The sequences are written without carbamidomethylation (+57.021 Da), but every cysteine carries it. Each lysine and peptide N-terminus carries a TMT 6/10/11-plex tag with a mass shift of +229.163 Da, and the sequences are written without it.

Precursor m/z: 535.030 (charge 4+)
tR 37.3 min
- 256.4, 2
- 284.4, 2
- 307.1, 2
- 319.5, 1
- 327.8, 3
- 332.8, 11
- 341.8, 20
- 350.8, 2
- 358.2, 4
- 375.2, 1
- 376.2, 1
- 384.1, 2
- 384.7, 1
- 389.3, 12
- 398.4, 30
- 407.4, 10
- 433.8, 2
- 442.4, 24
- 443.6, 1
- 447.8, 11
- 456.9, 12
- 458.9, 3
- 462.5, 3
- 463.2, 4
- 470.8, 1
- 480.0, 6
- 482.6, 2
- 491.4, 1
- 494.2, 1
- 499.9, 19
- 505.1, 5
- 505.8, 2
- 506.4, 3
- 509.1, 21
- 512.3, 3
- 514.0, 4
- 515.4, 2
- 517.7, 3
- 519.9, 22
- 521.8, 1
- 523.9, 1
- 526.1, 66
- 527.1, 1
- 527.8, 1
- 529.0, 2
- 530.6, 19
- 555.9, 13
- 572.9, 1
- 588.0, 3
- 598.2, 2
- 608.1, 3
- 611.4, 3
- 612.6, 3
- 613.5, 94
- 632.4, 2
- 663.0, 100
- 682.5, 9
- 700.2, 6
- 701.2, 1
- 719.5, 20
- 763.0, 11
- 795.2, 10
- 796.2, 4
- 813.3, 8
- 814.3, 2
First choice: QPGTSLVDADTFHHQVR
How sure: 99%
Share of listed intensity explained: 53% | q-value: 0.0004
Peak annotations:
358.2	b1
384.1	y3-H2O
442.4	y11+++
456.9	b7++
509.1	y13+++
512.3	b3
530.6	precursor-H2O++++
555.9	y9++
613.5	y10++
663.0	y11++
700.2	b5
701.2	b5 isotope
719.5	y12++
763.0	y13++
795.2	b6-H2O

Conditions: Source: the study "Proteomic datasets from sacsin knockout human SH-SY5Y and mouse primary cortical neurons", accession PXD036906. Organism of origin: Mus musculus. Protein digestion was performed with trypsin. The method of fragmentation was CID. Expect fragment mass errors of up to 0.5 m/z.